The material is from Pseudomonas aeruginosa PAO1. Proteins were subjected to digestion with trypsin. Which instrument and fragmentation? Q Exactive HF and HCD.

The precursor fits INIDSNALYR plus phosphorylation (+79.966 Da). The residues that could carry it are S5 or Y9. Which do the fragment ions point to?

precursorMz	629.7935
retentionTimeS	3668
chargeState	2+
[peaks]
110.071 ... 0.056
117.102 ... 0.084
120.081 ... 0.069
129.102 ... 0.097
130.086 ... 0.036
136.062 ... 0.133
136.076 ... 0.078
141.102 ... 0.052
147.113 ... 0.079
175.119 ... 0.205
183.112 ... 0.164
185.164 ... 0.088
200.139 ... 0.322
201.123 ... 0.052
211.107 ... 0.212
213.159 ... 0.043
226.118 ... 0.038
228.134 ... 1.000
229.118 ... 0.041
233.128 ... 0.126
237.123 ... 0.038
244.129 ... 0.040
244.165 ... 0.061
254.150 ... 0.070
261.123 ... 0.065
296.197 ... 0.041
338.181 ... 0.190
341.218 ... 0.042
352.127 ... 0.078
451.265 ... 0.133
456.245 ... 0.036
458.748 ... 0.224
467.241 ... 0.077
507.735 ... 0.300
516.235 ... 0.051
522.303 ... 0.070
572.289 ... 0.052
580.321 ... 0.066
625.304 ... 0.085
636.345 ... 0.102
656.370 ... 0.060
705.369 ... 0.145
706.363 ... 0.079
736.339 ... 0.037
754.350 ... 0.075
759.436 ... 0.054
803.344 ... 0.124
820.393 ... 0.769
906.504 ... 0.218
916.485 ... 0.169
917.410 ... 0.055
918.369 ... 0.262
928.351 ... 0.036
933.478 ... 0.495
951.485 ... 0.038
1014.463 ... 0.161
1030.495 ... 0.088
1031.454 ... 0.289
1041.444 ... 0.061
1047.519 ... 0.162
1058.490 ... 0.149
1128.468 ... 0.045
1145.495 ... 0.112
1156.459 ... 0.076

The site is S5: INIDS(+79.97)NALYR. It is S5, and not Y9, that fits y2 at 338.181, y3 at 451.265 and y5 at 636.345.

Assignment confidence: 99%
Assigned peaks: y1 175.119 | y2 338.181 | y3 451.265 | y4 522.303 | y5 636.345 | y6 803.344 | y7 918.369 | y8 1031.454 | y8^2+ 516.235 | y9 1145.495 | b2 228.134 | b3 341.218 | b4 456.245 | y6-H3PO4 705.369 | y7-H3PO4 820.393 | y8-H3PO4 933.478 | y8-H3PO4^2+ 467.241 | y9-H3PO4 1047.519 | y9-NH3 1128.468 | b2-NH3 211.107 | a2 200.139 | ID-CO internal 201.123 | ID internal 229.118 | immonium Y 136.076